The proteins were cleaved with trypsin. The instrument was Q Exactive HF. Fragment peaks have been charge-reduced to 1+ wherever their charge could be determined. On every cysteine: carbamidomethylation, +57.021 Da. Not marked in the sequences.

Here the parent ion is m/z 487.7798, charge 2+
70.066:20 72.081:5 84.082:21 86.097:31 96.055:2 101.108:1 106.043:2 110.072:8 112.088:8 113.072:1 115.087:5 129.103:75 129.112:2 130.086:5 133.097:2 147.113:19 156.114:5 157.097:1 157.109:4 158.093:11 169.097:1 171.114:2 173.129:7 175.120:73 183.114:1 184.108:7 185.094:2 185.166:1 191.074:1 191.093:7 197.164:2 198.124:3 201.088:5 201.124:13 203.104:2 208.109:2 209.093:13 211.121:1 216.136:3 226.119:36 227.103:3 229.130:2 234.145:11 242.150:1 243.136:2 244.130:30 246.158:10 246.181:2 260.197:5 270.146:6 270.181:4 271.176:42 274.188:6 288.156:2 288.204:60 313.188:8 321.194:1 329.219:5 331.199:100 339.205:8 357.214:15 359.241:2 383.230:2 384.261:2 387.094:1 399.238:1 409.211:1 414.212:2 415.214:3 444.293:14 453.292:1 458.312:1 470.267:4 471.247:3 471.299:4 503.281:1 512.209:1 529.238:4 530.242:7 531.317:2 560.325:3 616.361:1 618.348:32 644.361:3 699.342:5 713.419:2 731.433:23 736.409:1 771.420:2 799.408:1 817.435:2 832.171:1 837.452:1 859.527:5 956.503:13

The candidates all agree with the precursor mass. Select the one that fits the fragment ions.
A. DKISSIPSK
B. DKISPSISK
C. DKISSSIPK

A - DKISSIPSK. Matched b and y ions stand at 10 for A, 8 for B and 7 for C.

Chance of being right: 99%
Fragment annotation:
- 70.066: Imm-P
- 84.082: Imm-K-NH3
- 86.097: Imm-L/I
- 101.108: Imm-K
- 129.103: y1-H2O
- 130.086: y1-NH3
- 147.113: y1
- 157.097: PS-CO internal
- 173.129: IS-CO internal
- 183.114: IS-H2O internal
- 185.094: PS internal
- 201.124: IS internal
- 216.136: a2
- 226.119: b2-H2O
- 227.103: b2-NH3
- 234.145: y2
- 244.130: b2
- 270.146: ISS-H2O internal
- 288.156: ISS internal
- 313.188: y3-H2O
- 329.219: a3
- 331.199: y3
- 339.205: b3-H2O
- 357.214: b3
- 531.317: y5
- 618.348: y6
- 644.361: b6
- 713.419: y7-H2O
- 731.433: y7
- 859.527: y8